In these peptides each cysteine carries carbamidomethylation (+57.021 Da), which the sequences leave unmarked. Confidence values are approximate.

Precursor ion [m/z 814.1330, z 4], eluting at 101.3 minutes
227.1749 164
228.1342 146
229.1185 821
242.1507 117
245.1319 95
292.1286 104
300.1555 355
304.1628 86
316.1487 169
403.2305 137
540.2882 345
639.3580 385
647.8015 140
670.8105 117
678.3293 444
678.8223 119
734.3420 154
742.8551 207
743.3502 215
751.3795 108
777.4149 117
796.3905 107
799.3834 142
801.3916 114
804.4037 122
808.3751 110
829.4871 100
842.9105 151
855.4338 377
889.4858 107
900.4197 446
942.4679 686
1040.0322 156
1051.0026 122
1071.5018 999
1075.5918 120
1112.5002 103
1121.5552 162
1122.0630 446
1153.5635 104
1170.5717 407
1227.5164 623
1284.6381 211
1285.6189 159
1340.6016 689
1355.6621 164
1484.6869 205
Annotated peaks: 304.1628 -> y2+; 403.2305 -> y3+; 540.2882 -> y4+; 639.3580 -> y5+; 855.4338 -> y7+; 942.4679 -> y8+; 1071.5018 -> y9+; 1170.5717 -> y10+; 1284.6381 -> y11+; 1355.6621 -> y12+; 678.3293 -> y12++; 1484.6869 -> y13+; 742.8551 -> y13++; 799.3834 -> y14++; 842.9105 -> y15++; 900.4197 -> y16++; 229.1185 -> b2+; 300.1555 -> b3+; 1112.5002 -> b10+; 1227.5164 -> b11+; 1340.6016 -> b12+; 670.8105 -> b12++; 751.3795 -> y6-NH3+; 1153.5635 -> y10-NH3+; 734.3420 -> y13-NH3++; 227.1749 -> int(LI); 245.1319 -> int(MI); 316.1487 -> int(IDS); 743.3502 -> y13++ isotope
Candidate: DLAMMIHDQGDLIDSIEANVESSEVHVER as its M+1 isotope, good
Theoretical neutral mass: 3251.5075 Da | Matched intensity: 78% | Bond coverage: 19 of 28 | Source protein: Syntaxin-12 (STX12, Q86Y82) | Position in protein: 204-232 | Species: Homo sapiens | Measured neutral mass: 3252.503 Da (M+1 peak)

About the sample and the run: The biological material was derived from Homo sapiens. Conditions of this sample: material: lung tissue; clinical group: lung adenocarcinoma tumor; method: nanoLC-MS/MS, Q Exactive Plus, data-dependent, label-free. The protease used was trypsin. Method used for fragmentation: HCD.